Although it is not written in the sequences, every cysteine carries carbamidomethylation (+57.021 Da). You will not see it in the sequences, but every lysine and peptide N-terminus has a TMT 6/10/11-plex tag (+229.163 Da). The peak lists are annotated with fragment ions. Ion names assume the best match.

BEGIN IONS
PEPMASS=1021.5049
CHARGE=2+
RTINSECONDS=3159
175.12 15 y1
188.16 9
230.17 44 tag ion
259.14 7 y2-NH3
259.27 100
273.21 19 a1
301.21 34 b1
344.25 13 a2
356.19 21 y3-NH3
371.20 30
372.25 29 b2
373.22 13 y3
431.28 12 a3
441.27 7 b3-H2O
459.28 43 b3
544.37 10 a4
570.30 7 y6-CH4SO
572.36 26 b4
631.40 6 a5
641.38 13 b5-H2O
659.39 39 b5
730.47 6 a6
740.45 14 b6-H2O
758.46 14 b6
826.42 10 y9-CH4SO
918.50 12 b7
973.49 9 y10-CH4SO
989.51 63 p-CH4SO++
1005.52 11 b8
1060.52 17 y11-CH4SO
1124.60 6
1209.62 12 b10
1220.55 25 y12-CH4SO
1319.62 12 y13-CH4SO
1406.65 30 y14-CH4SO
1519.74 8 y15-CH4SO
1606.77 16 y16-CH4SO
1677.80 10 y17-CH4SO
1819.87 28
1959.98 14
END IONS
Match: AASLSVCSFGAQGGM[+15.9949]PTR (confidence 0.99)
Mods: oxidation on M15
Calculated mass: 2040.9924 Da
Error: +1.4 ppm
Share of listed intensity explained: 77%
Protein match: Ribokinase (rbsK, P36945)
Residues: 268-285
Taxon: Bacillus subtilis
Observed mass: 2040.995 Da
Order taken from the database: F9-G10, A11-M15, P16-T17

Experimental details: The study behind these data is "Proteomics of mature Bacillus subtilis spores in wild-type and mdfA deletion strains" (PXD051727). The sample material stems from Bacillus subtilis PY79. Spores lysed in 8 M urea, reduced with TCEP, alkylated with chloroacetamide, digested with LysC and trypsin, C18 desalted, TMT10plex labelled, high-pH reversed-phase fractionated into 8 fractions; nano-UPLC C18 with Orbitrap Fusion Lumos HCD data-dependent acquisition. Sample conditions: strain: PY79; material: mature spores; extract: high pH reversed-phase peptide fraction; fraction: 6. Proteolysis was carried out with trypsin.